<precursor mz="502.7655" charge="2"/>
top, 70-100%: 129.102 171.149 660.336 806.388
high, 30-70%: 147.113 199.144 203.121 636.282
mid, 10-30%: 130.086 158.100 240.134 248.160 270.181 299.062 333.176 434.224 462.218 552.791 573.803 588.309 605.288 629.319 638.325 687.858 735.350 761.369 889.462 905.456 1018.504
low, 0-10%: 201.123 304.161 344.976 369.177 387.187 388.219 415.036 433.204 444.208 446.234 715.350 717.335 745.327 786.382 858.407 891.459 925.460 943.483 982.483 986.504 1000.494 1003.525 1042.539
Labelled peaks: y1 at 147.11; y2 at 248.16; y4 at 434.22; y6 at 636.28; y7 at 735.35; y8 at 806.39; y9 at 905.46; b2 at 199.14; b3 at 270.18; y1-H2O at 129.10; y1-NH3 at 130.09; y7-H2O at 717.34; a2 at 171.15
Call: VVAVSDGETK
Conf.: 99%
Also possible: none in contention
Modified residues: none
Elemental formula: C42H73N11O17
Calculated monoisotopic mass: 1003.5186 Da
Precursor mass error: -2.1 ppm
Share of listed intensity explained: 48%
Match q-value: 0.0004

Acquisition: Sample species: Homo sapiens. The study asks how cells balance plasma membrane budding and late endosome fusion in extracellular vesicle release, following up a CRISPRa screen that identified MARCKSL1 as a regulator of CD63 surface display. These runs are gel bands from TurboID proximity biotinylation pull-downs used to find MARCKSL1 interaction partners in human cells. Proteolysis: trypsin. Fragmentation technique: HCD.